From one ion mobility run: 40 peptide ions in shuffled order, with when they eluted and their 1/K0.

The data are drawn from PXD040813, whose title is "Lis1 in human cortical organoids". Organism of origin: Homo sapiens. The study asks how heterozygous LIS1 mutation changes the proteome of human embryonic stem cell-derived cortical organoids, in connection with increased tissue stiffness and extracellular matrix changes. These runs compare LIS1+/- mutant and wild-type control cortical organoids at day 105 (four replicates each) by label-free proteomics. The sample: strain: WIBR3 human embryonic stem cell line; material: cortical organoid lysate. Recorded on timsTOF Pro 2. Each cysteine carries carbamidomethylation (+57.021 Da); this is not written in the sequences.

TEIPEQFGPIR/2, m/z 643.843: 49.0 min, 1/K0 0.904
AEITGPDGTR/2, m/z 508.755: 12.0 min, 1/K0 0.800
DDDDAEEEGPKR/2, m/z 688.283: 4.3 min, 1/K0 0.890
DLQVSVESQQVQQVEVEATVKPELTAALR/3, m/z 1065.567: 100.3 min, 1/K0 1.047
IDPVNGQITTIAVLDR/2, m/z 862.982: 63.2 min, 1/K0 1.040
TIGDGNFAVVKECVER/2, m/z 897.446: 43.5 min, 1/K0 1.077
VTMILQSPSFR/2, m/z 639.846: 53.3 min, 1/K0 0.892
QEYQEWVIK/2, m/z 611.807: 43.2 min, 1/K0 0.891
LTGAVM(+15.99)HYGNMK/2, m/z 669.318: 15.8 min, 1/K0 0.944
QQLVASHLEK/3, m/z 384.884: 13.8 min, 1/K0 0.693
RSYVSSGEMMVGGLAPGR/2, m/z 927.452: 47.2 min, 1/K0 1.076
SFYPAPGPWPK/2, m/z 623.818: 52.2 min, 1/K0 0.886
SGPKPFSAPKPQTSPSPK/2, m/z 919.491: 17.9 min, 1/K0 1.052
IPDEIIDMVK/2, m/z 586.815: 59.5 min, 1/K0 0.872
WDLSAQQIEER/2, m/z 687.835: 46.9 min, 1/K0 0.926
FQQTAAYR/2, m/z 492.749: 11.7 min, 1/K0 0.768
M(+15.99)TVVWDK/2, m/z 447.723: 21.1 min, 1/K0 0.747
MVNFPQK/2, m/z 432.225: 21.6 min, 1/K0 0.746
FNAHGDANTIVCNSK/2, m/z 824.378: 19.5 min, 1/K0 1.025
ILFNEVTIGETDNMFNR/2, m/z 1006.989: 71.8 min, 1/K0 1.123
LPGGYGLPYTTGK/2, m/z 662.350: 47.0 min, 1/K0 0.937
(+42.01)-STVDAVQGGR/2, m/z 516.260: 27.0 min, 1/K0 0.823
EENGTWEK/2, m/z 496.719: 7.6 min, 1/K0 0.796
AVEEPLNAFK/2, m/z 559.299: 41.1 min, 1/K0 0.839
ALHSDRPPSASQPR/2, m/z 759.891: 7.5 min, 1/K0 0.976
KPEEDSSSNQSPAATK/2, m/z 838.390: 4.0 min, 1/K0 0.980
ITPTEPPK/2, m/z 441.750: 11.9 min, 1/K0 0.738
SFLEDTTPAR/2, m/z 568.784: 32.2 min, 1/K0 0.847
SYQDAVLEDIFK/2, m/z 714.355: 71.0 min, 1/K0 0.948
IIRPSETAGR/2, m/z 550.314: 9.1 min, 1/K0 0.860
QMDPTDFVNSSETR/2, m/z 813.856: 44.6 min, 1/K0 0.981
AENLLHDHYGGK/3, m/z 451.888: 14.0 min, 1/K0 0.709
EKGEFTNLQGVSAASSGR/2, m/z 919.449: 31.4 min, 1/K0 1.064
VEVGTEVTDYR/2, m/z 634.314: 32.9 min, 1/K0 0.905
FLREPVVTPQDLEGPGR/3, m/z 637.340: 51.2 min, 1/K0 0.800
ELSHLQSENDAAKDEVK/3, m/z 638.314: 17.2 min, 1/K0 0.870
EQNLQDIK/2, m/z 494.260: 14.7 min, 1/K0 0.824
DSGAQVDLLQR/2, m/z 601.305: 60.4 min, 1/K0 0.877
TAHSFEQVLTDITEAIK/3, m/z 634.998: 91.1 min, 1/K0 0.843
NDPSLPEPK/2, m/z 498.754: 21.6 min, 1/K0 0.796